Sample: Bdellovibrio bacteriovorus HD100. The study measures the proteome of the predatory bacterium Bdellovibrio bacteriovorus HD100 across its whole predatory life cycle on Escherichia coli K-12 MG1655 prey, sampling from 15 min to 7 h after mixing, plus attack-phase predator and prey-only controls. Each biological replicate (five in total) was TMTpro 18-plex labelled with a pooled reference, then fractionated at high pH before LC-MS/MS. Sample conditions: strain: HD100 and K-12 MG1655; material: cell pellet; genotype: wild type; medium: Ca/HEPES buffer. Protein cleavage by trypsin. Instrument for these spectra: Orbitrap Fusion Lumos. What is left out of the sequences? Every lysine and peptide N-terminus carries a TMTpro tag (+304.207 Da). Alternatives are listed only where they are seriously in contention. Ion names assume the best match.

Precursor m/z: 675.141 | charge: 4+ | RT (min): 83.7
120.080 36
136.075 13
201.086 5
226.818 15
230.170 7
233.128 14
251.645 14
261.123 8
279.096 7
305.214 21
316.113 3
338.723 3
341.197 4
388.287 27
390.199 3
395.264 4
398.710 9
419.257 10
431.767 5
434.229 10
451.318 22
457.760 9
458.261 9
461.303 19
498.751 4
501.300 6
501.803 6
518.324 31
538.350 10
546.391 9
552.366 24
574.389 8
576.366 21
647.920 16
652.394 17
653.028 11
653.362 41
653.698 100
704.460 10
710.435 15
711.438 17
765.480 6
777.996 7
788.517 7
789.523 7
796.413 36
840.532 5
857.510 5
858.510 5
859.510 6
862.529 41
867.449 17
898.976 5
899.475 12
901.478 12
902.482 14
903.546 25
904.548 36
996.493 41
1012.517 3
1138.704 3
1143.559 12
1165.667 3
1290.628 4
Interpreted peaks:
  451.32 y1 +K
  538.35 y2 +S
  652.39 y3 +N
  765.48 y4 +L
  862.53 y5 +P
  431.77 y5 2+
  647.92 y6 2+ +K
  704.46 y7 2+ +I
  778.00 y8 2+ +F
  419.26 b1 +N
  518.32 b2 +V
  796.41 b4 +YD
  867.45 b5 +A
  996.49 b6 +E
  1143.56 b7 +F
  1290.63 b8 +F
  501.30 b2-NH3
  316.11 internal DAE
  840.53 internal FFIK
  120.08 imm(F)
  136.08 imm(Y)
  305.21 tag ion
Sequence: NVYDAEFFIKPLNSK (high)
Chemical formula: C108[13C]21H200N22[15N]6O33 | Calculated mass: 2696.5359 Da | Bonds covered: 13 of 14 | Protein: DUF177 domain-containing protein (Bd2016, Q6MLJ3) | Position in protein: 67-81 | Residues the ladder does not order: Y3-D4
Further peaks fit a co-eluting peptide: TGLVLDPYFSATK (3+, m/z 674.06): y2 552.37, b3 576.37, y4 710.44, b5 788.52, b6 903.55